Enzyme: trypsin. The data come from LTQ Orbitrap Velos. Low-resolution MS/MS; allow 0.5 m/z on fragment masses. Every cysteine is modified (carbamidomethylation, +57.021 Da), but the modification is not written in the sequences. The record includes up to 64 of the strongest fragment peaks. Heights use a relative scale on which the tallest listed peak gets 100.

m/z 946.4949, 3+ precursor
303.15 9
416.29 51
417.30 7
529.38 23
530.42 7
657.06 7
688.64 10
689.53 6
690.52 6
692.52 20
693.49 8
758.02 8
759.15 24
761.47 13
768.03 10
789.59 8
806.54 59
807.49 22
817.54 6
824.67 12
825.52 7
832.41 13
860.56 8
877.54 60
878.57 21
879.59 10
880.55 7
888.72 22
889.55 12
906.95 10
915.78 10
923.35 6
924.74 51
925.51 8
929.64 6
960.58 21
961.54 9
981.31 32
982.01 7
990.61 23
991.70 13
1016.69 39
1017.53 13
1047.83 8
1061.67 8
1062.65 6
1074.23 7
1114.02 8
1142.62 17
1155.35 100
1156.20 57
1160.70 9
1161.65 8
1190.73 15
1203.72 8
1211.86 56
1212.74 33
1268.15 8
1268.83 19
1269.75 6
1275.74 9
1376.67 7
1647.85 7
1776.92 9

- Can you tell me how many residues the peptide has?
  Length: 26 residues.

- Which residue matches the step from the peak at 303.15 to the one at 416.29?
  Difference 113.14, in line with leucine or isoleucine (L/I) (residue mass 113.08).

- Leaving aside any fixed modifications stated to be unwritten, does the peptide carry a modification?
  Yes, specifically cyclisation to pyroglutamate on the N-terminus.

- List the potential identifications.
  - (-17.03)-QSLHQLAAQSLDTSALEALANYIIQR 0.99

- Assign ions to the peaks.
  {"303.15": "y2", "416.29": "y3", "417.30": "y3 M+1", "529.38": "y4", "530.42": "y4 M+1", "692.52": "y5", "693.49": "y5 M+1", "759.15": "b15-H2O 2+", "761.47": "b7", "768.03": "b15 2+", "806.54": "y6", "807.49": "y6 M+1", "824.67": "b16 2+", "832.41": "b8", "860.56": "y7-NH3", "877.54": "y7", "878.57": "y7 M+1", "915.78": "b18-H2O 2+", "924.74": "b18 2+", "960.58": "b9", "961.54": "b9 M+1", "981.31": "b19 2+", "990.61": "y8", "991.70": "y8 M+1", "1016.69": "b20 2+", "1061.67": "y9", "1062.65": "y9 M+1", "1142.62": "b11-H2O", "1155.35": "b22 2+", "1160.70": "b11", "1161.65": "b11 M+1", "1190.73": "y10", "1211.86": "b23 2+", "1268.15": "b24 2+", "1275.74": "b12", "1376.67": "b13", "1647.85": "b16", "1776.92": "b17"}

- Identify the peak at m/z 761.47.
  At m/z 761.47: b7, corresponding to the first 7 residues (QSLHQLA), charge 1+.

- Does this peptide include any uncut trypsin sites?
  The peptide contains none.

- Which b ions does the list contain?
  b7, b8, b9, b11, b12, b13, b15, b16, b17, b18, b19, b20, b22, b23 and b24.